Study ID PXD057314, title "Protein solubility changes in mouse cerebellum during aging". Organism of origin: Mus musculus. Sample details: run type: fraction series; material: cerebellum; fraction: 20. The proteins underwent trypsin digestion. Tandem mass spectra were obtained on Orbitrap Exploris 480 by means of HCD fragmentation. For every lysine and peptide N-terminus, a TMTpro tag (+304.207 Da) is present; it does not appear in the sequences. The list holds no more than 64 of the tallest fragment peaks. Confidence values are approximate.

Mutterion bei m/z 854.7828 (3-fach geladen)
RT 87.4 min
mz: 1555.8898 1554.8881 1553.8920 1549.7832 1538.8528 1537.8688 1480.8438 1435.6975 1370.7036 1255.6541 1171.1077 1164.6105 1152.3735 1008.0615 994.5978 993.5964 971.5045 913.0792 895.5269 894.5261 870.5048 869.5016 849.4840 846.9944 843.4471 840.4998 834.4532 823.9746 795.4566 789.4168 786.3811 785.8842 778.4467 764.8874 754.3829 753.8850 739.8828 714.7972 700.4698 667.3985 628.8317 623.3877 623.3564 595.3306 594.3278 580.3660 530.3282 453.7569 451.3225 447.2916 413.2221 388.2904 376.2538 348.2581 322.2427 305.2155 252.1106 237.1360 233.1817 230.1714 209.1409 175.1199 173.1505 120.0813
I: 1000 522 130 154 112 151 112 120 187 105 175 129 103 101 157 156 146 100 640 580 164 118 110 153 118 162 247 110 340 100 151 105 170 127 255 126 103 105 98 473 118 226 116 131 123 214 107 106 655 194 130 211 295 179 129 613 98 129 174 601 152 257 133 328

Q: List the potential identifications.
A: AAM[Oxidation]FTAGSNFNHVVQSEK
Assignment confidence: 99%

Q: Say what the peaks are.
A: 120.0813 is imm(F) | 305.2155 is intact tag | 348.2581 is a1 | 376.2538 is b1 | 447.2916 is b2 | 451.3225 is y1 | 530.3282 is b3-CH4SO | 580.3660 is y2 | 594.3278 is b3 | 667.3985 is y3 | 778.4467 is b5-CH4SO | 795.4566 is y4 | 849.4840 is b6-CH4SO | 894.5261 is y5 | 895.5269 is y5 isotope | 993.5964 is y6 | 994.5978 is y6 isotope

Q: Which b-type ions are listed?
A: b1, b2 and b3.

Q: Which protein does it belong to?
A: Protein-S-isoprenylcysteine O-methyltransferase (Icmt, Q9EQK7), residues 175 to 192.

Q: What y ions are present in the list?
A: y1, y2, y3, y4, y5 and y6.

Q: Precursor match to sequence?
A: The error is +2.8 ppm, given a calculated m/z of 854.7804.